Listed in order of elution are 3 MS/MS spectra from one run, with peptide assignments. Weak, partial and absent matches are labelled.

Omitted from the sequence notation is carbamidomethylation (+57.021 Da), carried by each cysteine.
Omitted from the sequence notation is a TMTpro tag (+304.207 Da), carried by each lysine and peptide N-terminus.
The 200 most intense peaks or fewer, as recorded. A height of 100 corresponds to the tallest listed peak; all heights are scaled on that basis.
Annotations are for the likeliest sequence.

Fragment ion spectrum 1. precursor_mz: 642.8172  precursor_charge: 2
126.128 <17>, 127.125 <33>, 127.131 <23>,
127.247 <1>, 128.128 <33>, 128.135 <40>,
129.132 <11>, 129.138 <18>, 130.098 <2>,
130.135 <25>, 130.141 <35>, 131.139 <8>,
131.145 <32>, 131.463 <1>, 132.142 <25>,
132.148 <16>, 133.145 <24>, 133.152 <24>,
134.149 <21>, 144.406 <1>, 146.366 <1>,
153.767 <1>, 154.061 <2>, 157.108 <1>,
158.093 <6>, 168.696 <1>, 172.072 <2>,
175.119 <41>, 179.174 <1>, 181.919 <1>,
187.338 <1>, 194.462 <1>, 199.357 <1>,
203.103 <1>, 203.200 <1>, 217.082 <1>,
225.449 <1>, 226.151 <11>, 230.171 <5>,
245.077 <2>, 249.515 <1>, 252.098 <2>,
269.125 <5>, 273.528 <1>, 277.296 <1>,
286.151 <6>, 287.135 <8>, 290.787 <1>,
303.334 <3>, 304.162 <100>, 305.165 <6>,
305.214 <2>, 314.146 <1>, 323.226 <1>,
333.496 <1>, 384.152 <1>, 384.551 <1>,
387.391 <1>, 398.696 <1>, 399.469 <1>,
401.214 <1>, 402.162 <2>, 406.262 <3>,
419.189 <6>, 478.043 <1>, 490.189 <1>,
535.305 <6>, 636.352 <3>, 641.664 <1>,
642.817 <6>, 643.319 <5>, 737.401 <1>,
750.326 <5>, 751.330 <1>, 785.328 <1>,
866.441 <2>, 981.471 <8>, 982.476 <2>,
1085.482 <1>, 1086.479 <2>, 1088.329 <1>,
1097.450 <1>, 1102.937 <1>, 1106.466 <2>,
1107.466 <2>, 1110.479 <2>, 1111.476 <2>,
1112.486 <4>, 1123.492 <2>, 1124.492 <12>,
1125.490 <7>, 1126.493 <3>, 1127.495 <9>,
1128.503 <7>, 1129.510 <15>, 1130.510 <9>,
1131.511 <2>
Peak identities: 175.12 y1+ +R, 304.16 y2+ +E, 419.19 y3+ +D, 750.33 y6+ +TTE, 406.26 b1+ +T, 535.31 b2+ +E, 636.35 b3+ +T, 737.40 b4+ +T, 866.44 b5+ +E, 981.47 b6+ +D, 157.11 y1-H2O+, 158.09 y1-NH3+, 286.15 y2-H2O+, 287.14 y2-NH3+, 402.16 y3-NH3+, 642.82 precursor++, 203.10 internal TT, 217.08 internal ED-CO, 245.08 internal ED, 305.21 tag ion, 126.13 tag reporter, 127.13 tag reporter, 127.13 tag reporter, 128.13 tag reporter, 128.14 tag reporter, 129.13 tag reporter, 129.14 tag reporter, 130.14 tag reporter, 130.14 tag reporter, 131.14 tag reporter, 131.15 tag reporter, 132.14 tag reporter, 132.15 tag reporter, 133.15 tag reporter, 133.15 tag reporter, 134.15 tag reporter, 305.17 y2+ iso1, 643.32 precursor++ iso1, 751.33 y6+ iso1, 982.48 b6+ iso1
Leading candidate: TETTEDER
Match probability: 0.90
Mods: only the fixed ones
Formula: C45[13C]7H86N12[15N]2O23

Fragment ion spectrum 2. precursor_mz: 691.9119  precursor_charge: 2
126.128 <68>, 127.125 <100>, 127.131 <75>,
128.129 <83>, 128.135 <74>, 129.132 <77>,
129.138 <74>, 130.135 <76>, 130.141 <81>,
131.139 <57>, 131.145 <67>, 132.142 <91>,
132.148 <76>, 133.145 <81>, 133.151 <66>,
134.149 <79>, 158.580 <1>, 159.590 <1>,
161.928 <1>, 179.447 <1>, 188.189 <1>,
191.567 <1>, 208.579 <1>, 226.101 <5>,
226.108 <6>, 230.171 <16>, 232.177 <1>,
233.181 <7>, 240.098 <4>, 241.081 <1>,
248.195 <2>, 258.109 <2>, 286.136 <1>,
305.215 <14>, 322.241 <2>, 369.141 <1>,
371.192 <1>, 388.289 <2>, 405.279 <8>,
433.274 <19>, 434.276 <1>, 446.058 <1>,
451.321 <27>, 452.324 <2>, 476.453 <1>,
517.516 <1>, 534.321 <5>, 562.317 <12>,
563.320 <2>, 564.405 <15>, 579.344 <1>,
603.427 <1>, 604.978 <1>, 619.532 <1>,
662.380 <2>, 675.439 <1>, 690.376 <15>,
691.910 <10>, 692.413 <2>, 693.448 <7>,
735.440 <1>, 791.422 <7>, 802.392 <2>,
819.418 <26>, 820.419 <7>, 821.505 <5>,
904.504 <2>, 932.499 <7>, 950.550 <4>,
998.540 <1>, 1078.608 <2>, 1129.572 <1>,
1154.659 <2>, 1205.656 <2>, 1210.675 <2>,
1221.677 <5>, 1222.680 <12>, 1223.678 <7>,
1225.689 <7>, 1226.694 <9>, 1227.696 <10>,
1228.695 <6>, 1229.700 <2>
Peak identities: -
Leading candidate: none found

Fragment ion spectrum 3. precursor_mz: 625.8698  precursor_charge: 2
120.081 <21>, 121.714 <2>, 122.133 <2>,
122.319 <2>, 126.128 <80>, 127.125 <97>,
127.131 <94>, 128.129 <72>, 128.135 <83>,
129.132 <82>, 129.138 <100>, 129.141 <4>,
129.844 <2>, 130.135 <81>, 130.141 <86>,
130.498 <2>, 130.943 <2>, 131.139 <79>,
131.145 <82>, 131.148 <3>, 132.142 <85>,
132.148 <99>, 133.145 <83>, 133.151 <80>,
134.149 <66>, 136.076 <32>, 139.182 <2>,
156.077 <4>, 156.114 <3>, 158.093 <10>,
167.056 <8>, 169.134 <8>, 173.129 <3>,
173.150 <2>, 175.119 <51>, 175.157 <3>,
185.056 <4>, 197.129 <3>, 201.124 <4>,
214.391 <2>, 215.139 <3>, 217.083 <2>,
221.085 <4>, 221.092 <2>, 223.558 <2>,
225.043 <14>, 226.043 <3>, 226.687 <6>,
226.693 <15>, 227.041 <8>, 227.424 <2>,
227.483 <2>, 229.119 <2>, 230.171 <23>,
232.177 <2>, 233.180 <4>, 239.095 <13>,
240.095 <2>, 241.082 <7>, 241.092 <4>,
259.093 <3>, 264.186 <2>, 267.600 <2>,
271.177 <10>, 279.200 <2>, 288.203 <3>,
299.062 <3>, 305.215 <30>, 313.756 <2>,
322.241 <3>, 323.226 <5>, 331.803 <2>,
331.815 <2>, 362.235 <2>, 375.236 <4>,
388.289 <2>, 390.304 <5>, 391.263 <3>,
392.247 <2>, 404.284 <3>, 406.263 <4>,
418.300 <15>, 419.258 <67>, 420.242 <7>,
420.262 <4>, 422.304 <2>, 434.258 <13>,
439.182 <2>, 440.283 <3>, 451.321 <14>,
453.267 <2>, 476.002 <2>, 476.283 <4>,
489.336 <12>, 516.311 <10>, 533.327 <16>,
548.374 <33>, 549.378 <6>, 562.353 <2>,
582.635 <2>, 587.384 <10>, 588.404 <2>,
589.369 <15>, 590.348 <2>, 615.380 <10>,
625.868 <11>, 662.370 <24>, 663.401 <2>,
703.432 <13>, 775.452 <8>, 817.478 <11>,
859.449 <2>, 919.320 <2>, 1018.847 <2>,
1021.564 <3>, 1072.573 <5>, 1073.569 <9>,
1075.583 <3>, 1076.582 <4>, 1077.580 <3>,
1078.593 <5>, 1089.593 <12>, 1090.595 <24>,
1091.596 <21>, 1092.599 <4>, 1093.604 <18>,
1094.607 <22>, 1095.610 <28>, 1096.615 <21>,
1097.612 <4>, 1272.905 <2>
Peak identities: 175.12 y1+ +R, 288.20 y2+ +L, 375.24 y3+ +S, 476.28 y4+ +T, 589.37 y5+ +I, 817.48 y7+ +VE, 434.26 b1+ +E, 533.33 b2+ +V, 662.37 b3+ +E, 775.45 b4+ +I, 158.09 y1-NH3+, 271.18 y2-NH3+, 406.26 a1+, 625.87 precursor++, 305.22 tag ion, 126.13 tag reporter, 127.13 tag reporter, 127.13 tag reporter, 128.13 tag reporter, 128.14 tag reporter, 129.13 tag reporter, 129.14 tag reporter, 129.14 tag reporter, 130.14 tag reporter, 130.14 tag reporter, 131.14 tag reporter, 131.15 tag reporter, 131.15 tag reporter, 132.14 tag reporter, 132.15 tag reporter, 133.15 tag reporter, 133.15 tag reporter, 134.15 tag reporter
Leading candidate: EVEITSLR
Match probability: 0.95
Mods: only the fixed ones
Formula: C48[13C]7H96N12[15N]2O18

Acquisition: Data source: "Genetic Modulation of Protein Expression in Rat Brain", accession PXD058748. Sample species: Rattus norvegicus. Conditions of this sample: material: whole brain. The proteins had been digested by trypsin. Fragment spectra were generated by HCD and measured on Orbitrap Fusion.